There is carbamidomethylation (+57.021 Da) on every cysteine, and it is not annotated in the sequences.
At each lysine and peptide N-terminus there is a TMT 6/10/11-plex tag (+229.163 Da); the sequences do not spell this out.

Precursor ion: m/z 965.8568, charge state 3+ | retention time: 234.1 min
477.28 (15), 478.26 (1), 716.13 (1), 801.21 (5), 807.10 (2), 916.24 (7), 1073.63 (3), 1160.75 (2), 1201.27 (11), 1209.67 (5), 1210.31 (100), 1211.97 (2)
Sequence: LEAEAVPEVSEKYEISSVPTFL, tentative
Peak labels: 477.28 y_4, 1073.63 b_15 2+, 1210.31 b_18 2+, 1201.27 b_18-H2O 2+, 478.26 y_4 isotope

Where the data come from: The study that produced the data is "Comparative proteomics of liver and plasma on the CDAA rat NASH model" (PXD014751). Organism: Rattus norvegicus. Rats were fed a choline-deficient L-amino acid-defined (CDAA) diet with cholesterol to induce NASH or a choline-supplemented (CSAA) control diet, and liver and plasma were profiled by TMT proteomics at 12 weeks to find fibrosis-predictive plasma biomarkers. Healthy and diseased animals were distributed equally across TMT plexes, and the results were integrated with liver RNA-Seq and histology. Sample details: strain: Han Wistar (RjHan:WI); time: 12 weeks on diet; diet: CDAA and CSAA animals mixed in one TMT plex. The digest was prepared with trypsin. Recorded with CID fragmentation (instrument: Orbitrap Fusion Lumos). Expect fragment mass errors of up to 0.5 m/z.